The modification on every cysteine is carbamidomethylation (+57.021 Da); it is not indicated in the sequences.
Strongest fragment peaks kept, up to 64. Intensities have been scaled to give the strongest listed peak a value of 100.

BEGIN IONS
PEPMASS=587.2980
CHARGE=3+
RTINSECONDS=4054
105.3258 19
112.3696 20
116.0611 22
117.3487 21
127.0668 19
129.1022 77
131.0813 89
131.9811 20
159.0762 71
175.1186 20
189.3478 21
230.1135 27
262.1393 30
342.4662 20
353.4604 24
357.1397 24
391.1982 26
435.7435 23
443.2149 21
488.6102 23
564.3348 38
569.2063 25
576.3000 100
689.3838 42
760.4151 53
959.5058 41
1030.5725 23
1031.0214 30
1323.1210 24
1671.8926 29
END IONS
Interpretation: SAAEEK(gg)AAQALSVQDK (confident)
Modifications: a diglycine remnant of ubiquitin on K6; Monoisotopic mass: 1758.8748 Da; Protein match: Reduced folate transporter (SLC19A1, P41440); Taxon: Homo sapiens; Neutral mass: 1758.872 Da
Annotation: {"y2 +DK": 262.1393, "y5 +SVQ": 576.3000, "y6 +L": 689.3838, "y7 +A": 760.4151, "y9 +AQ": 959.5058, "b2 +SA": 159.0762, "b3 +A": 230.1135, "y1-H2O": 129.1022, "y8-H2O²⁺": 435.7435, "a2": 131.0813}

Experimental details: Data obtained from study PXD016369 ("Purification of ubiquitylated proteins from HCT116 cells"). Source species: Homo sapiens. The sample: strain: HCT116; material: cells; health: colon carcinoma; treatment: untreated; dose: 0 M; time: 0 min; extract: di-Gly peptide enrichment of TUBE-captured ubiquitylated proteins. The peptides come from proteins digested with trypsin. The spectra were recorded on Q Exactive.